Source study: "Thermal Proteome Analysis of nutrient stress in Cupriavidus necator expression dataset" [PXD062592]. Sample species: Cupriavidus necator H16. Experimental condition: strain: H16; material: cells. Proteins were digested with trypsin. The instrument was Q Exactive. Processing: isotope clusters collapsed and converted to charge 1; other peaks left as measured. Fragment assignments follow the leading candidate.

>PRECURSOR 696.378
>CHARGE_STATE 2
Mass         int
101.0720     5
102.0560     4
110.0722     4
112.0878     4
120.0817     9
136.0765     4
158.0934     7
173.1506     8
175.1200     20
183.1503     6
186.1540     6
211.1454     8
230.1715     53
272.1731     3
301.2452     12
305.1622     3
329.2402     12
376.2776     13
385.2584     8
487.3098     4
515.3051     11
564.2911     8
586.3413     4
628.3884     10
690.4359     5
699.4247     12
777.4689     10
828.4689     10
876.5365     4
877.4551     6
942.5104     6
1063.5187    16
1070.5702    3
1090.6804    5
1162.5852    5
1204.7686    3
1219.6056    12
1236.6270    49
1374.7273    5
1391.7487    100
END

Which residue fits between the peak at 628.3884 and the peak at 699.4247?
Here the gap is 71.0363, a match for alanine (A) with its residue mass of 71.0371.

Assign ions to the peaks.
* 175.1200 = y1
* 564.2911 = y4
* 877.4551 = y7
* 1063.5187 = y9
* 329.2402 = b1
* 515.3051 = b3
* 628.3884 = b4
* 699.4247 = b5
* 828.4689 = b6
* 942.5104 = b7
* 1070.5702 = b8
* 158.0934 = y1-NH3
* 305.1622 = y2-NH3
* 301.2452 = a1
* 487.3098 = a3
* 1391.7487 = p
* 101.0720 = Q immonium
* 102.0560 = E immonium
* 112.0878 = R-NH3 immonium
* 120.0817 = F immonium
* 230.1715 = intact tag

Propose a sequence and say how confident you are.
[TMT6plex]-VGELAENQFR 99%

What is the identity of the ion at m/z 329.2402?
The ion b1 accounts for m/z 329.2402: the first residue (V), charge 1+.

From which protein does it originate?
DNA-directed RNA polymerase subunit beta (rpoB, Q0K606), residues 460 to 469.

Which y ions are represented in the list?
y1, y4, y7 and y9.